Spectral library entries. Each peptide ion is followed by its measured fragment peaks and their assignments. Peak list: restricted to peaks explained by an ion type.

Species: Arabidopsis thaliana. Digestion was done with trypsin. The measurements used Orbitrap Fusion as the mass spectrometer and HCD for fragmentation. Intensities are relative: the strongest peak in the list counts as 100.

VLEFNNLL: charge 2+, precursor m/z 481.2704
86.096 ; intensité 100 Imm-L/I
87.055 ; intensité 13 Imm-N
120.081 ; intensité 6 Imm-F
132.102 ; intensité 20 y1
185.165 ; intensité 20 a2
213.160 ; intensité 15 b2
215.141 ; intensité 2 int(LE-CO)
229.093 ; intensité 5 int(NN)
243.133 ; intensité 4 int(LE)
245.186 ; intensité 2 y2
262.118 ; intensité 5 int(FN)
342.204 ; intensité 8 b3
373.153 ; intensité 2 int(EFN-H2O)
376.162 ; intensité 4 int(FNN)
391.160 ; intensité 2 int(EFN)
489.267 ; intensité 2 b4
504.245 ; intensité 2 int(LEFN)
586.279 ; intensité 2 b5-NH3
603.323 ; intensité 5 b5
700.339 ; intensité 2 b6-NH3
717.355 ; intensité 1 b6
Certainty: 98%

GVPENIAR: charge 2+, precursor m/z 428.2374
86.096 ; intensité 12 Imm-L/I
129.102 ; intensité 86 a2
157.097 ; intensité 10 b2
175.119 ; intensité 19 y1
199.108 ; intensité 43 int(PE-CO)
227.103 ; intensité 24 int(PE)
246.155 ; intensité 11 y2
341.145 ; intensité 12 int(PEN)
341.186 ; intensité 8 y6-H2O++
350.193 ; intensité 100 y6++
359.242 ; intensité 11 y3
454.230 ; intensité 7 int(PENI)
473.283 ; intensité 91 y4
602.327 ; intensité 99 y5
699.379 ; intensité 73 y6
Certainty: 99%

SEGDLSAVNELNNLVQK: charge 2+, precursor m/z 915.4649
189.086 ; intensité 38 a2
217.081 ; intensité 79 b2
258.143 ; intensité 30 y2-NH3
275.173 ; intensité 38 y2
374.239 ; intensité 45 y3
389.131 ; intensité 72 b4
484.200 ; intensité 37 b5-H2O
828.494 ; intensité 50 y7
1054.553 ; intensité 33 y9-NH3
1071.584 ; intensité 100 y9
1170.652 ; intensité 51 y10
1241.683 ; intensité 49 y11
Certainty: 99%